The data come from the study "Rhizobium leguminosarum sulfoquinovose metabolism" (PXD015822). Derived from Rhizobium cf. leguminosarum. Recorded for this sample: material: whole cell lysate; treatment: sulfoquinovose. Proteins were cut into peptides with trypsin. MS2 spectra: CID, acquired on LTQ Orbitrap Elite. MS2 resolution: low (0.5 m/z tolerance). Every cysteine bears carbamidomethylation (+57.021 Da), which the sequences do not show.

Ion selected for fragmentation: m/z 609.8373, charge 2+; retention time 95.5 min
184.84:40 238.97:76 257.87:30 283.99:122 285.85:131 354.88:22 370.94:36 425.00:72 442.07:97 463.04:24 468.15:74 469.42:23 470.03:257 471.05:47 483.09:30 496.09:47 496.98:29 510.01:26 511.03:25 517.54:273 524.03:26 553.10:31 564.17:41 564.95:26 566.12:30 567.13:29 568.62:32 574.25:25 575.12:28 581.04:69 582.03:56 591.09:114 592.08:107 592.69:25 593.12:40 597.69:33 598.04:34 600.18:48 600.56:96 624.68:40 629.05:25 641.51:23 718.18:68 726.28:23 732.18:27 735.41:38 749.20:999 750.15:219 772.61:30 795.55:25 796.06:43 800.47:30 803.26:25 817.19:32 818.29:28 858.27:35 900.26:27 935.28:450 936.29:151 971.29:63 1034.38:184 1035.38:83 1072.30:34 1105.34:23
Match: LAVWPFWATK
Confidence in the match: 99%
Formula: C63H87N13O12; Error: +0.3 ppm; Matched intensity: 64%; Backbone bonds with an ion: 8 of 9; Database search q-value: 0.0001; Observed mass: 1217.660 Da; Order not shown by the fragments: F6-W7
Fragment annotation:
y6 749.20
y7 935.28
y7^2 468.15
y8 1034.38
y8^2 517.54
y9 1105.34
y9^2 553.10
b3 283.99
b4 470.03
b5 567.13
b7 900.26
b8 971.29
b9 1072.30
y6-17 732.18
a4 442.07
parent-18^2 600.56
b4 M+1 471.05
y6 M+1 750.15
y7 M+1 936.29
y8 M+1 1035.38